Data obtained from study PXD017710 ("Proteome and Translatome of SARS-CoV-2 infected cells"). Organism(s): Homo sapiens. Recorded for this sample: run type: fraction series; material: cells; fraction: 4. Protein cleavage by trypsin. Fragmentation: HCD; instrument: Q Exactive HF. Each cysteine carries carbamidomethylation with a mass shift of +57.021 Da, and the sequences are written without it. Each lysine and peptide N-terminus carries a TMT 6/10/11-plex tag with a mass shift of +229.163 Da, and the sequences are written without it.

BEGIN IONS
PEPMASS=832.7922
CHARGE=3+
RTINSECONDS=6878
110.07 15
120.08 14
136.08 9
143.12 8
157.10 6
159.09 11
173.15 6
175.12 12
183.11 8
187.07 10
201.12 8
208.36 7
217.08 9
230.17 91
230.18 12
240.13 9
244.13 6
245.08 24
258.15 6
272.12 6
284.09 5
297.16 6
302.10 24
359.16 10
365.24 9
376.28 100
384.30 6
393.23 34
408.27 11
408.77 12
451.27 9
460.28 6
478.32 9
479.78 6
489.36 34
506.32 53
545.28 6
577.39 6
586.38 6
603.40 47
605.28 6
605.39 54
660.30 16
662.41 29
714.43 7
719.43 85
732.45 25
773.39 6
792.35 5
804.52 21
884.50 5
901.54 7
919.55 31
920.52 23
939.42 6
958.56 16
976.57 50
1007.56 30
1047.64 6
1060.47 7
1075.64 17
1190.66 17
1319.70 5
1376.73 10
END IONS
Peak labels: 376.28: y(1) +K, 489.36: y(2) +L, 603.40: y(3) +N, 732.45: y(4) +E, 920.52: y(6) +ST, 1007.56: y(7) +S, 393.23: b(1) +Y, 506.32: b(2) +L, 605.39: b(3) +V, 662.41: b(4) +G, 719.43: b(5) +G, 919.55: b(7) +LS, 976.57: b(8) +G, 1075.64: b(9) +V, 1190.66: b(10) +D, 1319.70: b(11) +E, 1376.73: b(12) +G, 586.38: y(3)-NH3, 714.43: y(4)-H2O, 901.54: b(7)-H2O, 958.56: b(8)-H2O, 365.24: a(1), 478.32: a(2), 577.39: a(3), 1047.64: a(9), 157.10: int VG, 183.11: int LS-H2O, 187.07: int EG, 201.12: int LS, 217.08: int DE-CO, 240.13: int GLS-H2O, 244.13: int SGV, 245.08: int DE, 258.15: int GLS, 272.12: int GVD, 284.09: int DEG-H2O, 302.10: int DEG, 359.16: int SGVD, 136.08: imm Y, 230.17: tag ion
Candidate: YLVGGLSGVDEGLSSTENLK
Confidence: 99%
Alternative assignments: none in contention
Modified residues: only the fixed ones | Monoisotopic mass: 2495.3525 Da | Cleavages seen: 17 of 19 | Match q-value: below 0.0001 | From protein: Testis-expressed protein 10 (TEX10, Q9NXF1) | Residues: 299-318 | Precursor neutral mass: 2495.355 Da